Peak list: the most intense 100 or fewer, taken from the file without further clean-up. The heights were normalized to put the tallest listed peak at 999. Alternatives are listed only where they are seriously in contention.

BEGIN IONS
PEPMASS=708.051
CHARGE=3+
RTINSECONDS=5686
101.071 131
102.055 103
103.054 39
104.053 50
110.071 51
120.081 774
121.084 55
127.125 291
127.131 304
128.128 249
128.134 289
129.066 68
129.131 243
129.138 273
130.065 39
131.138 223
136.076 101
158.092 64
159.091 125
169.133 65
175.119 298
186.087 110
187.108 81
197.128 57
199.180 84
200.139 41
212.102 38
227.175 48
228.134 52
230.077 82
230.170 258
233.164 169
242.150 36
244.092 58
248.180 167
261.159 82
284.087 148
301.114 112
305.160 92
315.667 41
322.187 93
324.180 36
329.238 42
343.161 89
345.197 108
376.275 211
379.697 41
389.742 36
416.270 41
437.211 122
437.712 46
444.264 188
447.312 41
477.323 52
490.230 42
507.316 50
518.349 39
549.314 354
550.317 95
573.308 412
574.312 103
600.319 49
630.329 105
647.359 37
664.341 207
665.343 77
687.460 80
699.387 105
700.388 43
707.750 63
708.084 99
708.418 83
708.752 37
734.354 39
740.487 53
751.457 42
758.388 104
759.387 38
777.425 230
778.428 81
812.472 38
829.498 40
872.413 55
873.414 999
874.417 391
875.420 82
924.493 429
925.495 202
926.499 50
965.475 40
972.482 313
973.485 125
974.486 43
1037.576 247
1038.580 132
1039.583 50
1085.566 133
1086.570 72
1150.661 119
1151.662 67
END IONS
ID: [+229.1629]-DVEGQDVLLFIDNIFR
ID confidence: very strong, 99%
Molecular formula: C94[13C]4H153N22[15N]O29; Calculated mass: 2121.1309 Da; Explained intensity: 79%; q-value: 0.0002; Measured neutral mass: 2121.131 Da
Ions assigned: 101.071 [immonium Q], 102.055 [immonium E], 120.081 [immonium F], 121.084 [immonium F isotope], 127.125 [reporter ion], 127.131 [reporter ion], 128.128 [reporter ion], 128.134 [reporter ion], 129.131 [reporter ion], 129.138 [reporter ion], 131.138 [reporter ion], 158.092 [y1-NH3], 175.119 [y1], 186.087 [internal GQ], 199.180 [internal LL-CO], 200.139 [internal NI-CO], 227.175 [internal LL], 228.134 [internal NI], 230.077 [internal DN], 230.170 [cleaved tag], 233.164 [internal LF-CO], 244.092 [internal QD], 261.159 [internal LF], 301.114 [internal GQD], 305.160 [y2-NH3], 322.187 [y2], 343.161 [internal QDV], 345.197 [b1], 416.270 [a2], 444.264 [b2], 490.230 [internal FIDN], 549.314 [y4], 550.317 [y4 isotope], 573.308 [b3], 574.312 [b3 isotope], 630.329 [b4], 664.341 [y5], 665.343 [y5 isotope], 758.388 [b5], 759.387 [b5 isotope], 777.425 [y6], 778.428 [y6 isotope], 873.414 [b6], 874.417 [b6 isotope], 875.420 [b6 2nd isotope], 924.493 [y7], 925.495 [y7 isotope], 926.499 [y7 2nd isotope], 972.482 [b7], 973.485 [b7 isotope], 974.486 [b7 2nd isotope], 1037.576 [y8], 1038.580 [y8 isotope], 1039.583 [y8 2nd isotope], 1085.566 [b8], 1086.570 [b8 isotope], 1150.661 [y9], 1151.662 [y9 isotope]

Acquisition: Enzyme used for proteolysis: trypsin. Spectra from Q Exactive, fragmentation method HCD.